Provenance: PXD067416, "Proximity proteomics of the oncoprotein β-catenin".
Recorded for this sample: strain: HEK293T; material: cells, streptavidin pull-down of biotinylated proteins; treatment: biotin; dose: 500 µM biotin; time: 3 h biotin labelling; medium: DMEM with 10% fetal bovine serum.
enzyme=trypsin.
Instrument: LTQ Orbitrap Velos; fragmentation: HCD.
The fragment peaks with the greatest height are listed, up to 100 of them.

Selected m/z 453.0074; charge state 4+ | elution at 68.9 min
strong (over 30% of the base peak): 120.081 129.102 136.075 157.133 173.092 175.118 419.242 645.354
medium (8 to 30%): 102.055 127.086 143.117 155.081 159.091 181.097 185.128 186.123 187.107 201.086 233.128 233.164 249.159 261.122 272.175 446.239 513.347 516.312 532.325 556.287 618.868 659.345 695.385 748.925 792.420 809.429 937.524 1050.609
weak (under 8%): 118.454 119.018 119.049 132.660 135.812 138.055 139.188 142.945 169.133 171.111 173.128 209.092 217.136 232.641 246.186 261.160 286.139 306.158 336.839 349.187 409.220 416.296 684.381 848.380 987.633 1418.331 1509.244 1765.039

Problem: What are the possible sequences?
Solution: LAEPYGKIKNYILMR, 99%

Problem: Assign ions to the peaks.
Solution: y1 = 175.118, y2 = 306.158, y3 = 419.242, y4 = 532.325, y5 = 695.385, y6 = 809.429, y7 = 937.524, y8 = 1050.609, b2 = 185.128, a2 = 157.133, internal YGK = 349.187, internal PYGK = 446.239, immonium E = 102.055, immonium Y = 136.075

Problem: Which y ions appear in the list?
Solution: y1, y2, y3, y4, y5, y6, y7 and y8.

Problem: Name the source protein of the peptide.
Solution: Matrin-3 (MATR3, P43243), residues 516 to 530.

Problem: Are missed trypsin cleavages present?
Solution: 2 in total, after K7 and K9.